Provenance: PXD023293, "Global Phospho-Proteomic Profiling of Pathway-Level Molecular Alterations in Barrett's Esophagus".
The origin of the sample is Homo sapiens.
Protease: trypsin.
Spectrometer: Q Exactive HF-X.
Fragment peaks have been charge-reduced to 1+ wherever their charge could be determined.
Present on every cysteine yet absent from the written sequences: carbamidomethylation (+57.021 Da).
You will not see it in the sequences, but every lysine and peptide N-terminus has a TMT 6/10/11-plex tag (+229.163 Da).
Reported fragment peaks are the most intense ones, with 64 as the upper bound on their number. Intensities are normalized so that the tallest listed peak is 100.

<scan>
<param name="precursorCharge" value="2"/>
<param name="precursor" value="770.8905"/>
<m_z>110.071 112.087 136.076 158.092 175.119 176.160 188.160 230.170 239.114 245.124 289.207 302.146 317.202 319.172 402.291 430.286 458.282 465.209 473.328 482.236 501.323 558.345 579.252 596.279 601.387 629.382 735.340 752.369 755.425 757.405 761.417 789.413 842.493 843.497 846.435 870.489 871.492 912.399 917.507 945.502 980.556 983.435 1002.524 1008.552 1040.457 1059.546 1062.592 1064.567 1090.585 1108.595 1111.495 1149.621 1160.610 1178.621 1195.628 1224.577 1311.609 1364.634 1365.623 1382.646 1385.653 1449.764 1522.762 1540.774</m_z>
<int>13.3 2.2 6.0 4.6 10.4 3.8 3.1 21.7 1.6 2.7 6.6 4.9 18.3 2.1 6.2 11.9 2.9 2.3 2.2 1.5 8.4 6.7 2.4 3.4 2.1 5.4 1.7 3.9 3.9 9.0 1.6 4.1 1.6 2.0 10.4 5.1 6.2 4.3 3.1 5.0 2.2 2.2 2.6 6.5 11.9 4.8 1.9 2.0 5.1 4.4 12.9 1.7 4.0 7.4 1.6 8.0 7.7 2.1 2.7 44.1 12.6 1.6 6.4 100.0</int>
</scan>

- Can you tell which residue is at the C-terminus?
  Arginine, i.e. R.

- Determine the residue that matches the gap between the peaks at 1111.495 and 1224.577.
  Difference 113.082, in line with leucine or isoleucine (L/I) (residue mass 113.084).

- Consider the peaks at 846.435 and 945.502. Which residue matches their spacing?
  The spacing comes out at 99.067. That corresponds to valine (V), residue mass 99.068.

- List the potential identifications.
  {"SLAGACGVGGYGSR": "99%"}

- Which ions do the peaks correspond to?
  imm R-NH3 112.09; imm Y 136.08; y1-NH3+ 158.09; y1+ 175.12; whole tag 230.17; y2-NH3+ 245.12; a1+ 289.21; y3-NH3+ 302.15; b1+ 317.20; y3+ 319.17; a2+ 402.29; b2+ 430.29; y4-NH3+ 465.21; a3+ 473.33; y4+ 482.24; b3+ 501.32; b4+ 558.35; y6-NH3+ 579.25; y6+ 596.28; a5+ 601.39; b5+ 629.38; y8-NH3+ 735.34; y8+ 752.37; a6+ 761.42; b6+ 789.41; b7+ 846.44; y9+ 912.40; a8+ 917.51; b8+ 945.50; y10+ 983.44; b9+ 1002.52; y11+ 1040.46; b10+ 1059.55; y12+ 1111.50; y13+ 1224.58; precursor+ 1540.77

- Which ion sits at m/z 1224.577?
  Ion: y13+. m/z: 1224.577. Corresponds to the last 13 residues (LAGACGVGGYGSR), charge 1+.

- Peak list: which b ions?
  b1, b2, b3, b4, b5, b6, b7, b8, b9 and b10.

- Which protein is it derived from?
  Keratin, type II cytoskeletal 5 (KRT5, P13647), residues 50 to 63.

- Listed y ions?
  y1, y3, y4, y6, y8, y9, y10, y11, y12 and y13.